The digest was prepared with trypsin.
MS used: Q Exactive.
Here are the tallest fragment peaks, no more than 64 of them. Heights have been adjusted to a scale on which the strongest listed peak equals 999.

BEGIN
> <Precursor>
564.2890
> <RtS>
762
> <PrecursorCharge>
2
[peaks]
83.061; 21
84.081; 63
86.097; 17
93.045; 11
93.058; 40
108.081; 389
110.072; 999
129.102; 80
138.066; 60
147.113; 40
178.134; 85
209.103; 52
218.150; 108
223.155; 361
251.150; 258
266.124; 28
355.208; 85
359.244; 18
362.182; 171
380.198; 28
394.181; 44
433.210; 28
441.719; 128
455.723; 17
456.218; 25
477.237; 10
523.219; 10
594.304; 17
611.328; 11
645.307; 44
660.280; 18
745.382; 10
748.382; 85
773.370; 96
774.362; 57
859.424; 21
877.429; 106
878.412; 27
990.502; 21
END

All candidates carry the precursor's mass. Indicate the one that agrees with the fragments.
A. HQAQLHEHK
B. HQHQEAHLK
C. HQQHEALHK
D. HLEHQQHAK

D (HLEHQQHAK).

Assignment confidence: 0.99
Peaks accounted for: 110.07 [immonium H], 223.16 [a2], 251.15 [b2], 362.18 [b3-H2O], 218.15 [y2], 877.43 [y7], 773.37 [b6], 355.21 [y3], 748.38 [y6], 129.10 [y1-H2O], 84.08 [immonium K-NH3], 209.10 [internal-HA], 645.31 [b5], 394.18 [internal-HQQ], 147.11 [y1], 266.12 [internal-HQ], 380.20 [b3], 859.42 [y7-H2O], 990.50 [y8], 455.72 [b7++], 594.30 [y5-NH3], 86.10 [immonium L/I], 611.33 [y5]